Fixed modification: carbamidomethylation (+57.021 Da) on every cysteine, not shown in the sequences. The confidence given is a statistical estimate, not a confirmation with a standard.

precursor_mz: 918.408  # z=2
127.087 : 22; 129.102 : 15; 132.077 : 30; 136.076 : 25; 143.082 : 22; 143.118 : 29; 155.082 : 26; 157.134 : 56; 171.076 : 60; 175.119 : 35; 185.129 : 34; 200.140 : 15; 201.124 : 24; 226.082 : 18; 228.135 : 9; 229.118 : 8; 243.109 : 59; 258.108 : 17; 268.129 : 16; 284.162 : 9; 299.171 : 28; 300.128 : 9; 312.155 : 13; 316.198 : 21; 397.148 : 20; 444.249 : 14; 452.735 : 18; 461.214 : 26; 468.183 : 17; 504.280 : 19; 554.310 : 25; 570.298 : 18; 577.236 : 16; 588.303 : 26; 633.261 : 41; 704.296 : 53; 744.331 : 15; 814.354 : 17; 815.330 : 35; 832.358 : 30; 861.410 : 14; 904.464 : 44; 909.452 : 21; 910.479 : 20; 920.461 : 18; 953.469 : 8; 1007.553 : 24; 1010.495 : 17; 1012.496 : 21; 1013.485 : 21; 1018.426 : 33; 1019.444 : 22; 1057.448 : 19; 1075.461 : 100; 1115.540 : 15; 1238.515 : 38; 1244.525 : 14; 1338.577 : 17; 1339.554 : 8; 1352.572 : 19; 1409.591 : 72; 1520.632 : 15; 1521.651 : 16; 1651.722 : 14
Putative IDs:
1. AINQGNYGWQAGN(deam)HSAF: almost certain
Modified residues: deamidation on N13
Theoretical neutral mass: 1834.8023 Da
Bonds covered: 11 of 16
Protein: Tubulointerstitial nephritis antigen-like (TINAGL1, Q9GZM7)
Location: 149-165
Observed mass: 1834.801 Da
Stretches of unproven order: A1-I2, G12-N13, H14-F17
Peak labels:
- immonium Y, 136.076
- a2, 157.134
- b2, 185.129
- internal-IN-CO, 200.140
- internal-IN, 228.135
- internal-NQ, 243.109
- b3, 299.171
- internal-NQG, 300.128
- internal-GN(deam)HS, 397.148
- y4, 461.214
- y6, 633.261
- y7, 704.296
- b7-NH3, 744.331
- y8-H2O, 814.354
- y8-NH3, 815.330
- y8, 832.358
- y9, 1018.426
- y10-H2O, 1057.448
- y10, 1075.461
- y11, 1238.515
- y12, 1352.572
- y13, 1409.591
- y14-NH3, 1520.632

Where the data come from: The sample originates from Homo sapiens. Sample details: material: lung tissue; clinical group: adjacent non-malignant lung tissue; method: nanoLC-MS/MS, Q Exactive Plus, data-dependent, label-free. Fragmentation used: HCD.